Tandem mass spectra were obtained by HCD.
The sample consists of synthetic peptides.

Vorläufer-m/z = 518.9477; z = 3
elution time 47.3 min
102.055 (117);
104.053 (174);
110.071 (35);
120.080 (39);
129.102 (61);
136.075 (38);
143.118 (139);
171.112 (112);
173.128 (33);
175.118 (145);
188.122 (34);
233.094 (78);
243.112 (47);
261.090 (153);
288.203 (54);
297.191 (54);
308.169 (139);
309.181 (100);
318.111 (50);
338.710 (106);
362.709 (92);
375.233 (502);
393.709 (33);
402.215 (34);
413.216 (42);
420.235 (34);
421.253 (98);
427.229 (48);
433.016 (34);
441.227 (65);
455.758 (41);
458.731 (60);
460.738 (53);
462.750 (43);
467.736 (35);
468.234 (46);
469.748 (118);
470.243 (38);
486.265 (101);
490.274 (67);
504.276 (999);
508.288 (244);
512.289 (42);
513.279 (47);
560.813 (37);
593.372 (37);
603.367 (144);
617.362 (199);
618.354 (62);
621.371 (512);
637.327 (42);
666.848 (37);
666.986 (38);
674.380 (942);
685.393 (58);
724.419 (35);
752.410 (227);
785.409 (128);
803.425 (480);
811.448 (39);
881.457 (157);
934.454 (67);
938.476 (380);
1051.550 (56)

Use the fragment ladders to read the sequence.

The 3+ precursor ion, m/z 518.9477, has neutral mass 1553.821 Da.

For the y series, read from the C-terminus and start from water plus a proton (19.018):
y1 175.118: +156.100 = R
y2 288.203: +113.085 = L/I
y3 375.233: +87.030 = S
y4 504.276: +129.043 = E
y5 617.362: +113.086 = L/I
y6 674.380: +57.018 = G
y7 803.425: +129.045 = E
y8 934.454: +131.029 = M
Gap between the last y ion and the whole peptide (MH+): 620.37 = residues left unassigned

b fragments, read from the N-terminus, starting with one proton (1.007):
b2 171.112: +170.105 = a gap consistent with A + V, or G + L/I
b3 308.169: +137.057 = H
b4 421.253: +113.084 = L/I
b5 508.288: +87.035 = S
b6 621.371: +113.083 = L/I
b7 752.410: +131.039 = M
b8 881.457: +129.047 = E
b9 938.476: +57.019 = G
b10 1051.550: +113.074 = L/I

So far the sequence reads [gap 170.105]HLSLMEGLESLR, with masses in place of the unread parts. Leu and Ile weigh the same, so both are written L.

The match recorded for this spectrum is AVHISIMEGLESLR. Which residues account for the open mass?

- AV: calculated 170.106, observed 170.105
The whole peptide comes to 1553.824 Da, against 1553.821 measured.

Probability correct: 99%
Peak annotations:
mz,ion
504.276,y4
674.380,y6
621.371,b6
375.233,y3
803.425,y7
938.476,b9
508.288,b5
752.410,b7
617.362,y5
104.053,imm. M
881.457,b8
261.090,ME internal
175.118,y1
603.367,b6-H2O
308.169,b3
143.118,a2
785.409,y7-H2O
469.748,b9^2
102.055,imm. E
171.112,b2
486.265,y4-H2O
309.181,y5^2
421.253,b4
233.094,ME-CO internal
934.454,y8
490.274,b5-H2O
441.227,b8^2
458.731,y8-H2O^2
1051.550,b10
288.203,y2
460.738,b9-H2O^2
318.111,MEG internal
513.279,prec-NH3^3
593.372,a6
724.419,a7
110.071,imm. H
467.736,y8^2
402.215,y7^2
188.122,y3^2
393.709,y7-NH3^2